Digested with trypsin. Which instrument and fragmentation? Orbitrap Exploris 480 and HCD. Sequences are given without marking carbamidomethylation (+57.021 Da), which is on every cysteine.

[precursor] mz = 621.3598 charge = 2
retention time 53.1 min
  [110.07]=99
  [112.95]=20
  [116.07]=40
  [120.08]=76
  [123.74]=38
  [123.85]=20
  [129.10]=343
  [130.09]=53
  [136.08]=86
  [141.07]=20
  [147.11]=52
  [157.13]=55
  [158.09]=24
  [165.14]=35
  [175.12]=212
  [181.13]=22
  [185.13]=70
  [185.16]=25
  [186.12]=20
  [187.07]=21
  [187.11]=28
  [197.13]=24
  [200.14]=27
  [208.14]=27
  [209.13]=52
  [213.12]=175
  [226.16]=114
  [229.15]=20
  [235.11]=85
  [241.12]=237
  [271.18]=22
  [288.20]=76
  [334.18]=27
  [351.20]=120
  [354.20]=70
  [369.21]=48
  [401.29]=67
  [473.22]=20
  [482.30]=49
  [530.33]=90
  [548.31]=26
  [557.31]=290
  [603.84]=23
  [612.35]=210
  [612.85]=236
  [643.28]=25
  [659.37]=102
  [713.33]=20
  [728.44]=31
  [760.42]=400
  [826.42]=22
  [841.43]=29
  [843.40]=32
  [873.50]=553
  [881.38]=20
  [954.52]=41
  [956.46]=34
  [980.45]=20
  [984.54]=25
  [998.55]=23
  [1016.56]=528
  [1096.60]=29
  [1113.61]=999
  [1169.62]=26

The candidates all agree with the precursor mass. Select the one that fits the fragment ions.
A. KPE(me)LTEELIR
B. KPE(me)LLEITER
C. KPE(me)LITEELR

Answer: A
Counting the matched b and y ions gives 15 for A, 9 for B and 11 for C.

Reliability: probable, 90%
Peak annotations: y9 = 1113.61; y7 = 873.50; y8 = 1016.56; y6 = 760.42; y9++ = 557.31; int. PE(me) = 241.12; prec-NH3++ = 612.85; y1 = 175.12; prec-H2O++ = 612.35; int. PE(me)-CO = 213.12; b3-H2O = 351.20; b2 = 226.16; y5 = 659.37; y4 = 530.33; y2 = 288.20; int. PE(me)L = 354.20; y3 = 401.29; b2-NH3 = 209.13; b4 = 482.30; b3 = 369.21; b8 = 954.52; b7 = 841.43; y9-NH3 = 1096.60; b2-H2O = 208.14; y9-H2O++ = 548.31; y1-NH3 = 158.09; y8-H2O = 998.55; y2-NH3 = 271.18; int. LTEE = 473.22; int. PE(me)LTEE = 713.33